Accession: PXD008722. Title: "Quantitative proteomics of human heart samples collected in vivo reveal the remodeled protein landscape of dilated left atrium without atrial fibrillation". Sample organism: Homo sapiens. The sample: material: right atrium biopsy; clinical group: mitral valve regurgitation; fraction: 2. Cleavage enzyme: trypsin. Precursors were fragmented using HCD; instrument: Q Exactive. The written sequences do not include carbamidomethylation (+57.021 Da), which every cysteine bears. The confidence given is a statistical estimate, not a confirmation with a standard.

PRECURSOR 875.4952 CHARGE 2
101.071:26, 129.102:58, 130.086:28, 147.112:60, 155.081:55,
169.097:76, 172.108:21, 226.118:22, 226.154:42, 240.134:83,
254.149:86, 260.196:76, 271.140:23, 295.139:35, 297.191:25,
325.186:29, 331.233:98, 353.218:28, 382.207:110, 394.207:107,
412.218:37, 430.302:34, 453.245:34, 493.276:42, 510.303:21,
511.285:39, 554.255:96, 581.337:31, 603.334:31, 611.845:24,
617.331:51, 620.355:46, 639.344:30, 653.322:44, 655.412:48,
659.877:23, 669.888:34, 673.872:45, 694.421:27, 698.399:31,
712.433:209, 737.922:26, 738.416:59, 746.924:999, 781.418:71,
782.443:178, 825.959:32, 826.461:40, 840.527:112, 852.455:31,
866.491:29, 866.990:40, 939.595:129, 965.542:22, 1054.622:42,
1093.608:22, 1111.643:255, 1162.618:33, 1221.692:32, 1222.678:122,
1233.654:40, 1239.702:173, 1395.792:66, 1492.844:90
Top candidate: VSAPGVQGDVKGPQVALK (prob. 99%)
Elemental formula: C77H132N22O24 | Mass error: -1.5 ppm | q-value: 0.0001 | Species: Homo sapiens
Identified fragments: immonium Q (101.071) | y1-H2O (129.102) | y1-NH3 (130.086) | y1 (147.112) | int PG (155.081) | b2-H2O (169.097) | int PQ (226.118) | b3-H2O (240.134) | int PGV (254.149) | y2 (260.196) | int PQV (325.186) | y3 (331.233) | int PGVQ (382.207) | b5-H2O (394.207) | b5 (412.218) | y4 (430.302) | b6-H2O (493.276) | b6 (511.285) | int PGVQGD (554.255) | y12-NH3++ (611.845) | y12++ (620.355) | b7 (639.344) | y6 (655.412) | y13++ (669.888) | y14++ (698.399) | y7 (712.433) | y15-H2O++ (737.922) | y15-NH3++ (738.416) | y15++ (746.924) | y16++ (782.443) | y17++ (825.959) | y17++ iso1 (826.461) | y8 (840.527) | precursor-H2O++ (866.491) | precursor-H2O++ iso1 (866.990) | y9 (939.595) | y10 (1054.622) | y11 (1111.643) | y12-H2O (1221.692) | y12-NH3 (1222.678) | y12 (1239.702) | y14 (1395.792) | y15 (1492.844)